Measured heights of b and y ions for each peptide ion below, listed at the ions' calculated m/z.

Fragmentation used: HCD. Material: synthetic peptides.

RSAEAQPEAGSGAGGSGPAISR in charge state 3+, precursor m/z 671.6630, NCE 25
262.15 24 y(2)+
435.21 11 b(8)++
465.24 12 y(11)++
470.73 16 b(9)++
499.24 23 b(10)++
537.27 13 y(13)++
542.75 15 b(11)++
543.32 15 y(5)+
571.27 20 b(12)++
600.35 31 y(6)+
606.78 20 b(13)++
635.29 19 b(14)++
643.32 100 b(6)+
663.81 12 b(15)++
685.84 35 y(16)++
687.38 17 y(7)+
744.40 31 y(8)+
801.42 87 y(9)+
869.41 26 b(8)+
872.46 19 y(10)+
929.48 22 y(11)+
940.45 17 b(9)+
997.47 12 b(10)+
1073.53 11 y(13)+

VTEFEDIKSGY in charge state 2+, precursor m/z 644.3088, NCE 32
182.08 34 y(1)+
201.12 57 b(2)+
239.10 8 y(2)+
284.16 4 y(5)++
326.13 8 y(3)+
330.17 13 b(3)+
454.23 100 y(4)+
477.23 19 b(4)+
479.73 6 y(8)++
567.31 40 y(5)+
606.28 7 b(5)+
682.34 46 y(6)+
721.30 4 b(6)+
811.38 47 y(7)+
958.45 65 y(8)+
1087.49 37 y(9)+
1106.54 3 b(10)+
1188.54 20 y(10)+

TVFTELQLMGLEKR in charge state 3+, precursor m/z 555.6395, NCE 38
175.12 37 y(1)+
201.12 51 b(2)+
273.17 1 y(4)++
301.68 2 y(5)++
303.21 39 y(2)+
348.19 2 b(3)+
367.20 3 y(6)++
423.75 3 y(7)++
432.26 11 y(3)+
449.24 2 b(4)+
487.78 6 y(8)++
544.32 10 y(9)++
545.34 8 y(4)+
578.28 1 b(5)+
602.36 78 y(5)+
608.84 7 y(10)++
659.36 9 y(11)++
691.37 1 b(6)+
732.90 7 y(12)++
733.40 100 y(6)+
846.49 88 y(7)+
974.55 61 y(8)+
1087.63 28 y(9)+
1216.67 17 y(10)+
1317.72 3 y(11)+

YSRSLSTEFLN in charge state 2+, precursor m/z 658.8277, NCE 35
133.06 42 y(1)+
246.14 16 y(2)+
251.10 1 b(2)+
393.21 1 y(3)+
407.20 5 b(3)+
462.72 2 b(8)++
494.24 3 b(4)+
522.26 2 y(4)+
536.26 1 b(9)++
607.32 7 b(5)+
694.35 7 b(6)+
795.40 9 b(7)+
823.42 1 y(7)+
924.44 100 b(8)+
1071.51 34 b(9)+
1184.59 4 b(10)+

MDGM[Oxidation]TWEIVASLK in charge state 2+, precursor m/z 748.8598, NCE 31
147.11 46 y(1)+
247.07 53 b(2)+
260.20 31 y(2)+
304.10 97 b(3)+
347.23 72 y(3)+
418.27 97 y(4)+
451.13 27 b(4)+
517.33 75 y(5)+
552.18 6 b(5)+
597.32 2 y(10)++
630.42 66 y(6)+
683.34 2 y(12)++
738.26 2 b(6)+
759.46 96 y(7)+
867.30 6 b(7)+
945.54 100 y(8)+
980.39 4 b(8)+
1046.59 87 y(9)+
1193.62 4 y(10)+
1250.64 15 y(11)+
1365.67 12 y(12)+

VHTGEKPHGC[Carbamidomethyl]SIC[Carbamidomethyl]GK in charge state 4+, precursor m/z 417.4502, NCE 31
147.11 19 y(1)+
182.59 5 y(3)++
204.13 35 y(2)+
237.13 63 b(2)+
296.16 5 b(8)+++
338.18 14 b(3)+
364.16 100 y(3)+
459.70 11 y(8)++
477.25 12 y(4)+
477.56 10 y(13)+++
508.23 9 y(9)++
523.24 9 y(14)+++
524.25 14 b(5)+
552.26 4 b(10)++
564.28 15 y(5)+
572.27 5 y(10)++
595.77 16 b(11)++
652.31 4 b(12)++
665.31 6 y(12)++
715.83 4 y(13)++
781.33 15 y(7)+
918.39 4 y(8)+
1015.44 5 y(9)+

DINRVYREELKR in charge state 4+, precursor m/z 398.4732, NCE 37
175.12 34 y(1)+
208.65 9 y(3)++
229.12 1 b(2)+
250.13 1 b(4)++
303.21 17 y(2)+
337.70 1 y(5)++
415.75 3 y(6)++
416.30 8 y(3)+
416.91 6 y(9)+++
430.23 1 b(10)+++
454.92 100 y(10)+++
459.25 3 b(7)++
492.62 18 y(11)+++
497.28 17 y(7)++
499.26 2 b(4)+
523.77 1 b(8)++
545.34 5 y(4)+
546.81 14 y(8)++
588.29 1 b(9)++
674.38 7 y(5)+

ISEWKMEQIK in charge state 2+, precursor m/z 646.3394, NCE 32
147.11 37 y(1)+
201.12 23 b(2)+
260.20 19 y(2)+
330.17 12 b(3)+
388.26 10 y(3)+
388.72 3 y(6)++
481.76 39 y(7)++
516.25 8 b(4)+
516.74 1 b(8)++
517.30 18 y(4)+
546.28 13 y(8)++
589.80 100 y(9)++
644.34 1 b(5)+
648.34 62 y(5)+
775.38 6 b(6)+
776.43 58 y(6)+
904.42 9 b(7)+
962.51 48 y(7)+
1032.48 20 b(8)+
1091.56 23 y(8)+
1145.57 5 b(9)+
1178.59 26 y(9)+

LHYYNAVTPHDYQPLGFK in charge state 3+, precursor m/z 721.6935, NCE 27
147.11 6 y(1)+
251.15 100 b(2)+
294.18 3 y(2)+
351.20 10 y(3)+
381.68 2 b(6)++
414.21 28 b(3)+
431.22 2 b(7)++
481.74 4 b(8)++
552.78 19 y(9)++
561.34 18 y(5)+
577.28 3 b(4)+
598.80 3 b(10)++
601.30 45 y(10)++
651.83 10 y(11)++
656.31 3 b(11)++
689.40 2 y(6)+
691.32 5 b(5)+
701.36 3 y(12)++
736.88 4 y(13)++
762.36 11 b(6)+
793.90 10 y(14)++
801.87 11 b(13)++
852.46 10 y(7)+
861.43 8 b(7)+
875.43 27 y(15)++
935.45 4 b(16)++
956.97 78 y(16)++
962.47 9 b(8)+
967.49 15 y(8)+
1025.49 2 y(17)++
1104.55 8 y(9)+
1201.60 42 y(10)+
1302.65 15 y(11)+
1401.72 3 y(12)+

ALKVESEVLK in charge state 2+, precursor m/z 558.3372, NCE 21
147.11 10 y(1)+
185.13 9 b(2)+
260.20 6 y(2)+
313.22 10 b(3)+
359.27 3 y(3)+
412.29 17 b(4)+
466.28 100 y(8)++
485.28 1 b(9)++
488.31 1 y(4)+
522.82 12 y(9)++
541.33 8 b(5)+
575.34 8 y(5)+
628.37 1 b(6)+
704.38 26 y(6)+
757.41 2 b(7)+
803.45 43 y(7)+
856.48 5 b(8)+
931.55 15 y(8)+
969.56 6 b(9)+

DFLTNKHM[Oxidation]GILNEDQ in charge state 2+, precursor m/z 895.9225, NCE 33
147.08 100 y(1)+
262.10 38 y(2)+
263.10 76 b(2)+
376.19 21 b(3)+
391.15 4 y(3)+
477.23 10 b(4)+
502.24 4 b(8)++
505.19 10 y(4)+
530.75 6 b(9)++
618.27 4 y(5)+
643.83 5 b(11)++
708.33 9 y(12)++
765.37 10 b(13)++
822.89 16 b(14)++
838.41 24 y(14)++
856.43 5 b(7)+
1072.47 9 y(9)+

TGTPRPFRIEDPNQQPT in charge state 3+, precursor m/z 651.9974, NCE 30
120.07 3 y(1)+
217.12 100 y(2)+
257.14 2 b(5)++
260.12 2 b(3)+
345.18 1 y(3)+
457.25 2 b(8)++
513.28 2 b(5)+
578.32 6 b(10)++
635.83 97 b(11)++
684.36 9 b(12)++
741.38 31 b(13)++
805.41 40 b(14)++
847.93 8 y(14)++
869.44 88 b(15)++
1270.65 6 b(11)+

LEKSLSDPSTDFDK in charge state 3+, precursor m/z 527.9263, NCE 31
147.11 18 y(1)+
243.13 18 b(2)+
262.14 10 y(2)+
286.18 2 b(5)++
313.15 2 y(5)++
329.69 3 b(6)++
371.23 3 b(3)+
387.21 15 b(7)++
405.19 100 y(7)++
409.21 18 y(3)+
435.73 2 b(8)++
458.26 7 b(4)+
462.70 3 y(8)++
524.24 16 y(4)+
571.34 7 b(5)+
625.28 39 y(5)+
658.38 8 b(6)+
670.32 13 y(12)++
712.31 45 y(6)+
734.84 11 y(13)++
773.40 39 b(7)+
809.37 52 y(7)+
924.39 3 y(8)+
1011.43 3 y(9)+

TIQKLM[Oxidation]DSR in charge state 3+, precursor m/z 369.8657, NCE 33
175.12 12 y(1)+
215.14 5 b(2)+
262.15 100 y(2)+
319.15 1 y(5)++
343.20 1 b(3)+
377.18 14 y(3)+
383.20 8 y(6)++
447.23 2 y(7)++
503.77 1 y(8)++
524.21 13 y(4)+
637.30 19 y(5)+
765.39 4 y(6)+
893.45 1 y(7)+